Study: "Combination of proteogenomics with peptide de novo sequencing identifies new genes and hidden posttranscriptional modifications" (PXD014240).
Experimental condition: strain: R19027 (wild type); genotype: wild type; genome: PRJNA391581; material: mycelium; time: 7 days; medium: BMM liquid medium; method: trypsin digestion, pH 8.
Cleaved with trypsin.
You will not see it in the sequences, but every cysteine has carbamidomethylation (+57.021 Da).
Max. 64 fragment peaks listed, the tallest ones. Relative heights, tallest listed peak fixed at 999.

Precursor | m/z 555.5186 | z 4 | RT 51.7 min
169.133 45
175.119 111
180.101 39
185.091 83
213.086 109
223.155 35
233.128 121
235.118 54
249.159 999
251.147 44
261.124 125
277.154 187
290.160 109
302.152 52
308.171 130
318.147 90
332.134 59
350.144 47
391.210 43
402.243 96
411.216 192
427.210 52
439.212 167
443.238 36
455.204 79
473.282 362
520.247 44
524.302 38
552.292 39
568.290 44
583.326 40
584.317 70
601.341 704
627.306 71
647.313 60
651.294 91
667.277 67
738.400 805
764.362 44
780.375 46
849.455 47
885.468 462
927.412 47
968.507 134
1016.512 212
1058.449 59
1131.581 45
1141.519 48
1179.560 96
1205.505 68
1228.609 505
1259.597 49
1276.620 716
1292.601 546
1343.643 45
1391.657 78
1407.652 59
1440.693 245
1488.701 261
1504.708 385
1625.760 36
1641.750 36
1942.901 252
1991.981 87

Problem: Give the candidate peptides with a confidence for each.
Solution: YLM[+15.9949]GLHPDPYMFHQANLR (almost certain)

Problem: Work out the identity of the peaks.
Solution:
175.119 → y1
185.091 → int(PD-CO)
213.086 → int(PD)
223.155 → int(LH-CO)
235.118 → int(HP)
249.159 → a2
251.147 → int(LH)
261.124 → int(LM[+15.9949])
277.154 → b2
308.171 → int(GLH)
318.147 → int(LM[+15.9949]G)
350.144 → int(HPD)
402.243 → y3
443.238 → y7 2+
455.204 → int(M[+15.9949]GLH)
473.282 → y4
584.317 → y5-NH3
601.341 → y5
738.400 → y6
885.468 → y7
1016.512 → y8
1179.560 → y9
1259.597 → y10-NH3
1276.620 → y10
1391.657 → y11
1488.701 → y12
1625.760 → y13
1942.901 → y16
1991.981 → y17-CH4SO